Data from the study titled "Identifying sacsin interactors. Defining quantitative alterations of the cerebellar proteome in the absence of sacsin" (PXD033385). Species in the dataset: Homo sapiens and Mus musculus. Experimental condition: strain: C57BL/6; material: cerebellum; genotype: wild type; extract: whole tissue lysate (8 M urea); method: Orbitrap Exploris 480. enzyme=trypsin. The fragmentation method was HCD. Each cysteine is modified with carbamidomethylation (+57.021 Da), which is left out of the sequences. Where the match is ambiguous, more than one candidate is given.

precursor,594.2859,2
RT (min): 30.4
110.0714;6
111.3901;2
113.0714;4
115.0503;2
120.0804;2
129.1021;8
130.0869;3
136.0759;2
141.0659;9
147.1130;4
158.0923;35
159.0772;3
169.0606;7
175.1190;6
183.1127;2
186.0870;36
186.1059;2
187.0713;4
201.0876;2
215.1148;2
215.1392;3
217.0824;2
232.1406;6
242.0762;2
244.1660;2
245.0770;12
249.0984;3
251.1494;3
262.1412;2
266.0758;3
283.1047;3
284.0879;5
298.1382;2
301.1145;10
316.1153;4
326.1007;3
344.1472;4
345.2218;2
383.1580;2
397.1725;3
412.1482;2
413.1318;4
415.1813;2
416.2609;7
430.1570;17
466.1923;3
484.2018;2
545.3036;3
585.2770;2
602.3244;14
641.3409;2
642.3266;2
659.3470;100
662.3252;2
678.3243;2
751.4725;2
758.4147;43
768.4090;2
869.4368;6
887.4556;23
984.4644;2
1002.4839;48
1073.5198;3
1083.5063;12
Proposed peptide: NADEVGGEALGR 99%
Calculated mass: 1186.5578 Da
Error: -0.5 ppm
Bonds covered: 11 of 11
Observed mass: 1186.557 Da
Specificity: one end was not made by the enzyme
Residues whose order the peaks leave open: none
Fragment annotation: y1 (175.1190), y2 (232.1406), y3 (345.2218), y4 (416.2609), y5 (545.3036), y6 (602.3244), y7 (659.3470), y8 (758.4147), y9 (887.4556), y10 (1002.4839), y11 (1073.5198), b2 (186.0870), b3 (301.1145), b4 (430.1570), y2-NH3 (215.1148), y7-H2O (641.3409), y10-H2O (984.4644), b2-NH3 (169.0606), b3-H2O (283.1047), b3-NH3 (284.0879), b4-H2O (412.1482), b4-NH3 (413.1318), a2 (158.0923), p-H2O^2+ (585.2770), internal GG (115.0503), internal AD-CO (159.0772), internal AD (187.0713), internal EA (201.0876), internal DE-CO (217.0824), internal DE (245.0770), internal ADE (316.1153), internal DEV (344.1472), internal ADEV (415.1813)